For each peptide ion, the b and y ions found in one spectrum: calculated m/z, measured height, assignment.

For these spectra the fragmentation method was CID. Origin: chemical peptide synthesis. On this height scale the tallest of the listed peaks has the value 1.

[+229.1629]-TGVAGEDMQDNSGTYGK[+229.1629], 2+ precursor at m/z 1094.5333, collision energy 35
BEGIN PEAKS
331.218=0.060 <b(1)>
376.276=0.170 <y(1)>
388.239=0.060 <b(2)>
433.297=0.120 <y(2)>
487.308=0.220 <b(3)>
558.345=0.160 <b(4)>
596.361=0.140 <y(3)>
599.799=0.010 <y(9)²⁺>
615.366=0.050 <b(5)>
665.319=0.030 <y(10)²⁺>
697.408=0.170 <y(4)>
744.409=0.170 <b(6)>
754.430=0.090 <y(5)>
787.354=0.080 <y(12)²⁺>
841.462=0.220 <y(6)>
851.383=0.020 <y(14)²⁺>
859.436=0.960 <b(7)>
929.428=0.030 <y(16)²⁺>
955.505=1.000 <y(7)>
990.476=0.190 <b(8)>
1070.532=0.260 <y(8)>
1118.535=0.190 <b(9)>
1198.590=0.110 <y(9)>
1233.562=0.780 <b(10)>
1329.631=0.590 <y(10)>
1347.605=0.100 <b(11)>
1434.637=0.040 <b(12)>
1444.658=0.160 <y(11)>
1491.658=0.030 <b(13)>
1592.706=0.040 <b(14)>
1630.722=0.210 <y(13)>
1701.759=0.180 <y(14)>
1755.769=0.080 <b(15)>
1800.827=0.030 <y(15)>
1812.791=0.090 <b(16)>
1857.849=0.040 <y(16)>
END PEAKS

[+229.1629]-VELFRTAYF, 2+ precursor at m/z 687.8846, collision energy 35
BEGIN PEAKS
329.150=0.390 <y(2)>
400.187=0.010 <y(3)>
437.771=0.380 <b(5)²⁺>
458.281=0.570 <b(2)>
459.248=0.070 <y(7)²⁺>
488.295=0.160 <b(6)²⁺>
501.234=0.030 <y(4)>
523.769=0.410 <y(8)²⁺>
571.365=0.330 <b(3)>
605.345=1.000 <b(8)²⁺>
657.336=0.180 <y(5)>
718.434=0.330 <b(4)>
804.404=0.190 <y(6)>
874.535=0.040 <b(5)>
917.488=0.500 <y(7)>
975.582=0.010 <b(6)>
1046.531=0.750 <y(8)>
1209.683=0.030 <b(8)>
END PEAKS

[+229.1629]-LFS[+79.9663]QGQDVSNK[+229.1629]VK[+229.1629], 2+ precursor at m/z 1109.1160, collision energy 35
BEGIN PEAKS
343.254=0.080 <b(1)>
376.276=0.180 <y(1)>
475.344=0.080 <y(2)>
490.323=0.210 <b(2)>
566.876=0.030 <y(6)²⁺>
688.419=0.120 <y(8)²⁺>
716.930=0.010 <y(9)²⁺>
780.959=0.030 <y(10)²⁺>
785.380=0.010 <b(4)>
832.602=0.150 <y(3)>
842.401=0.020 <b(5)>
864.458=0.030 <y(11)²⁺>
871.948=0.020 <b(11)²⁺>
921.482=0.070 <b(12)²⁺>
937.992=0.020 <y(12)²⁺>
946.645=0.150 <y(4)>
970.460=0.080 <b(6)>
1033.677=0.290 <y(5)>
1085.487=0.190 <b(7)>
1132.745=1.000 <y(6)>
1184.555=0.110 <b(8)>
1247.772=0.180 <y(7)>
1271.587=0.010 <b(9)>
1375.831=0.050 <y(8)>
1385.630=0.040 <b(10)>
1432.852=0.200 <y(9)>
1560.911=0.150 <y(10)>
1727.909=0.030 <y(11)>
1742.888=0.050 <b(11)>
1841.956=0.100 <b(12)>
1874.978=0.010 <y(12)>
END PEAKS

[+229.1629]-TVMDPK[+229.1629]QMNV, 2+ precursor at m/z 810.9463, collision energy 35
BEGIN PEAKS
331.218=0.040 <b(1)>
430.286=0.050 <b(2)>
561.327=0.050 <b(3)>
565.836=0.030 <b(6)²⁺>
629.865=0.090 <b(7)²⁺>
676.354=1.000 <b(4)>
695.385=0.120 <b(8)²⁺>
752.407=0.290 <b(9)²⁺>
848.486=0.010 <y(5)>
945.539=0.970 <y(6)>
1060.566=0.060 <y(7)>
1191.606=0.060 <y(8)>
1290.675=0.040 <y(9)>
END PEAKS

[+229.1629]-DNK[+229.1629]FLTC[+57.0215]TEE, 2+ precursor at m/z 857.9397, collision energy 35
BEGIN PEAKS
345.197=0.140 <b(1)>
378.151=0.010 <y(3)>
459.240=0.030 <b(2)>
538.181=0.040 <y(4)>
538.829=0.250 <b(5)²⁺>
589.353=0.180 <b(6)²⁺>
639.229=0.030 <y(5)>
669.368=0.300 <b(7)²⁺>
719.892=0.210 <b(8)²⁺>
752.313=0.010 <y(6)>
784.413=1.000 <b(9)²⁺>
816.498=0.070 <b(3)>
963.566=0.110 <b(4)>
1076.651=0.180 <b(5)>
1177.698=0.080 <b(6)>
1256.639=0.030 <y(8)>
1337.729=0.010 <b(7)>
1370.682=0.170 <y(9)>
END PEAKS

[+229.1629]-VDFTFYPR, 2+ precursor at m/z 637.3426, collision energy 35
BEGIN PEAKS
272.172=0.080 <y(2)>
329.239=0.150 <b(1)>
435.235=0.050 <y(3)>
444.266=1.000 <b(2)>
582.303=0.060 <y(4)>
591.334=0.070 <b(3)>
683.351=0.080 <y(5)>
692.382=0.110 <b(4)>
830.420=0.910 <y(6)>
839.450=0.320 <b(5)>
945.446=0.300 <y(7)>
1002.513=0.450 <b(6)>
1099.566=0.050 <b(7)>
END PEAKS

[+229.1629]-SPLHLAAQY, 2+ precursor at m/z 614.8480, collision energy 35
BEGIN PEAKS
310.140=0.040 <y(2)>
317.202=0.020 <b(1)>
332.703=0.100 <b(4)²⁺>
381.177=0.030 <y(3)>
389.245=0.160 <b(5)²⁺>
424.763=0.250 <b(6)²⁺>
452.214=0.070 <y(4)>
456.751=0.020 <y(8)²⁺>
460.282=0.360 <b(7)²⁺>
524.311=1.000 <b(8)²⁺>
527.339=0.080 <b(3)>
565.298=0.090 <y(5)>
664.398=0.100 <b(4)>
702.357=0.030 <y(6)>
777.482=0.130 <b(5)>
848.519=0.120 <b(6)>
912.494=0.020 <y(8)>
919.556=0.140 <b(7)>
1047.615=0.020 <b(8)>
END PEAKS

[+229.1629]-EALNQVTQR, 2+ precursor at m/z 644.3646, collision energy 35
BEGIN PEAKS
252.150=0.030 <y(4)²⁺>
303.178=0.060 <y(2)>
359.213=0.590 <b(1)>
404.225=0.150 <y(3)>
429.743=0.040 <y(7)²⁺>
430.250=0.530 <b(2)>
503.294=0.130 <y(4)>
543.334=0.530 <b(3)>
631.352=0.120 <y(5)>
657.377=0.340 <b(4)>
745.395=0.460 <y(6)>
785.435=0.920 <b(5)>
858.479=0.420 <y(7)>
884.504=0.910 <b(6)>
929.516=1.000 <y(8)>
985.552=0.360 <b(7)>
1113.610=0.340 <b(8)>
END PEAKS

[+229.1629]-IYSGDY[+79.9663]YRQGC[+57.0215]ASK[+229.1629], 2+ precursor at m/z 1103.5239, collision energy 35
BEGIN PEAKS
343.254=0.100 <b(1)>
376.276=0.350 <y(1)>
463.308=0.050 <y(2)>
506.318=0.150 <b(2)>
518.282=0.010 <y(7)²⁺>
534.345=0.050 <y(3)>
593.350=0.100 <b(3)>
650.371=0.050 <b(4)>
664.300=0.020 <b(8)²⁺>
694.376=0.040 <y(4)>
721.328=0.080 <y(9)²⁺>
728.329=0.080 <b(9)²⁺>
751.397=0.140 <y(5)>
756.840=0.020 <b(10)²⁺>
765.398=1.000 <b(5)>
778.842=0.030 <y(10)²⁺>
807.353=0.030 <y(11)²⁺>
836.855=0.020 <b(11)²⁺>
850.869=0.060 <y(12)²⁺>
872.374=0.040 <b(12)²⁺>
879.456=0.140 <y(6)>
915.890=0.050 <b(13)²⁺>
932.400=0.510 <y(13)²⁺>
1008.428=0.110 <b(6)>
1035.557=0.130 <y(7)>
1171.491=0.050 <b(7)>
1198.620=0.090 <y(8)>
1327.592=0.070 <b(8)>
1441.650=0.480 <y(9)>
1455.651=0.060 <b(9)>
1512.672=0.020 <b(10)>
1556.677=0.030 <y(10)>
1613.698=0.090 <y(11)>
1672.703=0.010 <b(11)>
1700.730=0.110 <y(12)>
1743.740=0.060 <b(12)>
1830.772=0.030 <b(13)>
1863.793=0.090 <y(13)>
END PEAKS

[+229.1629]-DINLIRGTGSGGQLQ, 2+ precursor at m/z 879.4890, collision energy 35
BEGIN PEAKS
260.160=0.010 <y(2)>
345.197=0.190 <b(1)>
458.281=0.060 <b(2)>
556.835=0.010 <b(8)²⁺>
572.324=0.140 <b(3)>
585.346=0.010 <b(9)²⁺>
628.862=0.030 <b(10)²⁺>
646.315=0.020 <y(7)>
657.372=0.090 <b(11)²⁺>
685.408=0.230 <b(4)>
749.912=0.810 <b(13)²⁺>
798.492=0.230 <b(5)>
804.385=0.040 <y(9)>
806.454=1.000 <b(14)²⁺>
954.593=0.120 <b(6)>
960.486=0.140 <y(10)>
1011.615=0.020 <b(7)>
1073.570=0.110 <y(11)>
1112.662=0.050 <b(8)>
1169.684=0.040 <b(9)>
1186.654=0.080 <y(12)>
1256.716=0.030 <b(10)>
1300.697=0.130 <y(13)>
1313.737=0.020 <b(11)>
1370.759=0.040 <b(12)>
1413.781=0.200 <y(14)>
1498.818=0.070 <b(13)>
1611.902=0.040 <b(14)>
END PEAKS

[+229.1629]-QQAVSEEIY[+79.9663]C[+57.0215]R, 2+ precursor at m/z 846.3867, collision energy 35
BEGIN PEAKS
335.150=0.050 <y(2)>
358.229=0.370 <b(1)>
475.178=0.160 <y(6)²⁺>
486.287=0.460 <b(2)>
557.324=0.730 <b(3)>
568.228=0.050 <y(8)²⁺>
578.179=0.280 <y(3)>
603.747=0.040 <y(9)²⁺>
656.393=0.910 <b(4)>
667.776=0.020 <y(10)²⁺>
691.263=0.500 <y(4)>
743.425=0.210 <b(5)>
820.306=0.060 <y(5)>
872.468=0.520 <b(6)>
949.349=0.090 <y(6)>
1001.510=0.760 <b(7)>
1036.380=1.000 <y(7)>
1114.594=0.460 <b(8)>
1135.449=0.300 <y(8)>
1206.486=0.400 <y(9)>
1334.545=0.020 <y(10)>
1357.624=0.140 <b(9)>
1517.654=0.190 <b(10)>
END PEAKS

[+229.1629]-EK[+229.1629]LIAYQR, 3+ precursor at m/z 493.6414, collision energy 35
BEGIN PEAKS
175.119=0.244 <y(1)>
269.143=0.049 <y(4)²⁺>
303.178=0.024 <y(2)>
359.213=0.390 <b(1)>
415.281=0.512 <b(3)²⁺>
466.241=0.049 <y(3)>
471.823=0.951 <b(4)²⁺>
507.342=0.805 <b(5)²⁺>
537.278=0.244 <y(4)>
560.856=0.268 <y(7)²⁺>
588.873=1.000 <b(6)²⁺>
650.362=0.171 <y(5)>
652.903=0.854 <b(7)²⁺>
763.446=0.098 <y(6)>
829.555=0.024 <b(3)>
1176.739=0.024 <b(6)>
END PEAKS

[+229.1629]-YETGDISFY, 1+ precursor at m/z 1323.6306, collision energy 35
BEGIN PEAKS
393.234=0.020 <b(1)>
522.276=0.080 <b(2)>
623.324=0.050 <b(3)>
680.345=0.040 <b(4)>
795.372=1.000 <b(5)>
908.456=0.350 <b(6)>
995.488=0.290 <b(7)>
1142.557=0.300 <b(8)>
END PEAKS

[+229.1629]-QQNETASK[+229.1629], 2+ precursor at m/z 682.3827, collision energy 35
BEGIN PEAKS
358.229=0.540 <b(1)>
376.276=0.360 <y(1)>
463.308=0.630 <y(2)>
486.287=0.440 <b(2)>
503.772=0.020 <y(7)²⁺>
534.345=0.160 <y(3)>
600.330=0.340 <b(3)>
635.393=1.000 <y(4)>
729.373=0.780 <b(4)>
764.435=0.160 <y(5)>
830.421=0.350 <b(5)>
878.478=0.420 <y(6)>
901.458=0.300 <b(6)>
988.490=0.510 <b(7)>
1006.537=0.720 <y(7)>
END PEAKS